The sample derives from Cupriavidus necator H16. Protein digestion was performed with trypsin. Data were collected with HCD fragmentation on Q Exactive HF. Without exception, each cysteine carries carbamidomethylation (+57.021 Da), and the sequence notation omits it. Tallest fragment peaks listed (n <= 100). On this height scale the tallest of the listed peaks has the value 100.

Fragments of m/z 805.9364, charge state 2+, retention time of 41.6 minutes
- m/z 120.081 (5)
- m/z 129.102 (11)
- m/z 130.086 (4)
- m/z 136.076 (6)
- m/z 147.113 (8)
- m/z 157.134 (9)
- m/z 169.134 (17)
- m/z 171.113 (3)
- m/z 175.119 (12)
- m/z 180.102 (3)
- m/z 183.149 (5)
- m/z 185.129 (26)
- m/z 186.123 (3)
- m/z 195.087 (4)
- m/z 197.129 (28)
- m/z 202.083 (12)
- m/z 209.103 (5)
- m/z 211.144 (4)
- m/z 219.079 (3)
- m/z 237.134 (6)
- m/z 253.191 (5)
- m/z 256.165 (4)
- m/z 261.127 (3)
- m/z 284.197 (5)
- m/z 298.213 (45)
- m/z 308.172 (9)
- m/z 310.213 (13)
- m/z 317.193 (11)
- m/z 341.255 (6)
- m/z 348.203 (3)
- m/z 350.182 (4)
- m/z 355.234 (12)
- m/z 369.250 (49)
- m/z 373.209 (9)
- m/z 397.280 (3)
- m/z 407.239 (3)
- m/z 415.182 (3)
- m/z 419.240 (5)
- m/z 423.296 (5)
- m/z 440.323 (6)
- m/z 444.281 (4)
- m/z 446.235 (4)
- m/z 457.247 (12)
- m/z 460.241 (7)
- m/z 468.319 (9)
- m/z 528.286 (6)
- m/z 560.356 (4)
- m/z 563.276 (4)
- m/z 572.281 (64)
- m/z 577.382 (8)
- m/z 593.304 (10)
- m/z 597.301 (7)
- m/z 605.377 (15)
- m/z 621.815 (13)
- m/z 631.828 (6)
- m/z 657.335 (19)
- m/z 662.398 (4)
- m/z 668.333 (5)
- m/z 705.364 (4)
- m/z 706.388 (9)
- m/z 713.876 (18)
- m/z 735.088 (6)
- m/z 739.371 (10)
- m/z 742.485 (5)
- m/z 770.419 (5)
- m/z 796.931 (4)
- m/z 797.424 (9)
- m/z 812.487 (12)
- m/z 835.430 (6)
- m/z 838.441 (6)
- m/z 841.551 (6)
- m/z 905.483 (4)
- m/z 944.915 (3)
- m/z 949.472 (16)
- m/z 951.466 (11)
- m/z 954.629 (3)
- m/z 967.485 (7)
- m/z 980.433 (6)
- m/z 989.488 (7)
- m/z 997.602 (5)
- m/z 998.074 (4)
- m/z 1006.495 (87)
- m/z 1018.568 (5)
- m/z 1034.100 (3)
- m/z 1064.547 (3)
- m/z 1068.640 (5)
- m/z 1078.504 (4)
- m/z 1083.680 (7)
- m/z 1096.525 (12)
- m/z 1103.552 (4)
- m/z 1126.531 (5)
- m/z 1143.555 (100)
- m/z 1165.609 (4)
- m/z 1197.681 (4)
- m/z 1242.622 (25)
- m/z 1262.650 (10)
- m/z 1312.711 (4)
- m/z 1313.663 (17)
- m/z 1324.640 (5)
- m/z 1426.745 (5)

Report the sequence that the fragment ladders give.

Since the precursor at m/z 805.9364 has charge 2+, its neutral mass is 1609.858 Da.

y series, reading in from the C-terminus, initial value water plus a proton (19.018):
y1 175.119: +156.101 = R
y3 317.193: +142.074 = a mass that would fit A + A
y4 446.235: +129.042 = E
y5 593.304: +147.069 = F
y6 706.388: +113.084 = L/I
y7 835.430: +129.042 = E
y8 949.472: +114.042 = N
y9 1006.495: +57.023 = G
y10 1143.555: +137.060 = H
y11 1242.622: +99.067 = V
y12 1313.663: +71.041 = A
y13 1426.745: +113.082 = L/I
Taking the last y ion from MH+ leaves 184.12 = possibly A + L/I

With a proton (1.007) as the starting point, the b ladder from the N-terminus reads:
b2 185.129: +184.122 = possibly A + L/I
b3 298.213: +113.084 = L/I
b4 369.250: +71.037 = A
b5 468.319: +99.069 = V
b6 605.377: +137.058 = H
b7 662.398: +57.021 = G
b9 905.483: +243.085 = possibly D + Q, or E + N, or G + W
b10 1018.568: +113.085 = L/I

These singly charged ions give only part of the sequence: [gap 184.122]LAVHGNELFE[gap 142.074]R. Each L may be isoleucine.

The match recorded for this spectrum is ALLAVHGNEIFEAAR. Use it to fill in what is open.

Gap 184.122 -> AL (184.121)
Gap 142.074 -> AA (142.074)
The peptide's calculated mass is 1609.858 Da.

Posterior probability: 0.99
Fragment ions: y1+ at 175.119 | y3+ at 317.193 | y4+ at 446.235 | y5+ at 593.304 | y6+ at 706.388 | y7+ at 835.430 | y8+ at 949.472 | y9+ at 1006.495 | y10+ at 1143.555 | y10++ at 572.281 | y11+ at 1242.622 | y11++ at 621.815 | y12+ at 1313.663 | y12++ at 657.335 | y13+ at 1426.745 | y13++ at 713.876 | y14++ at 770.419 | b2+ at 185.129 | b3+ at 298.213 | b4+ at 369.250 | b5+ at 468.319 | b6+ at 605.377 | b7+ at 662.398 | b9+ at 905.483 | b10+ at 1018.568 | y10-NH3+ at 1126.531 | y10-H2O++ at 563.276 | y13-NH3++ at 705.364 | a2+ at 157.134 | a4+ at 341.255 | a5+ at 440.323 | a6+ at 577.382 | prec-H2O++ at 796.931 | prec-NH3++ at 797.424 | internal AV at 171.113 | internal HG at 195.087 | internal VH at 237.134 | internal LAV at 284.197 | internal AVH at 308.172 | internal LLAV at 397.280 | imm. F at 120.081